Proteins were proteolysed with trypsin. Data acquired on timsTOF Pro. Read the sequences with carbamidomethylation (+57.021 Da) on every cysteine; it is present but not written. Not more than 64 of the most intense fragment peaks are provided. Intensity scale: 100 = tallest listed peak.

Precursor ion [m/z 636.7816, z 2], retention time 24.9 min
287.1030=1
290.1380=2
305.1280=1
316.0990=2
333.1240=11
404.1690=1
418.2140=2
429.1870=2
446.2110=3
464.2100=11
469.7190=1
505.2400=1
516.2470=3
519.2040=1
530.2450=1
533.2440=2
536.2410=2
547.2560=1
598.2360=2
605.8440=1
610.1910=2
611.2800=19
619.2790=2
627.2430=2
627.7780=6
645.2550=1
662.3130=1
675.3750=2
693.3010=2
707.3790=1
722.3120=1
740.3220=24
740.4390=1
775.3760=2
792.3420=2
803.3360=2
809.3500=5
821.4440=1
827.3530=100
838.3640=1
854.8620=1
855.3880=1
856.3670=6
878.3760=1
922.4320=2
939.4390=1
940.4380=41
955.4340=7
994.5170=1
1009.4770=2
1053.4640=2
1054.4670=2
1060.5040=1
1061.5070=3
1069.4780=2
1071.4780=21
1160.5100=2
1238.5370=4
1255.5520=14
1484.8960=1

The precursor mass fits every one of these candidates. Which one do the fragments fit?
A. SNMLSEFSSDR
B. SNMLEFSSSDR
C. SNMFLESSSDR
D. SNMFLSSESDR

Answer: A

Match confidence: 0.99
Peaks accounted for: a3 (305.1280); b3-NH3 (316.0990); b3 (333.1240); a4 (418.2140); b4 (446.2110); y4 (464.2100); b5 (533.2440); y9 2+ (536.2410); y5 (611.2800); prec-H2O 2+ (627.7780); b6-NH3 (645.2550); y6-H2O (722.3120); y6 (740.3220); b7 (809.3500); y7 (827.3530); b8-H2O (878.3760); y8-H2O (922.4320); y8 (940.4380); y9-H2O (1053.4640); y9-H2O iso1 (1054.4670); y9 (1071.4780)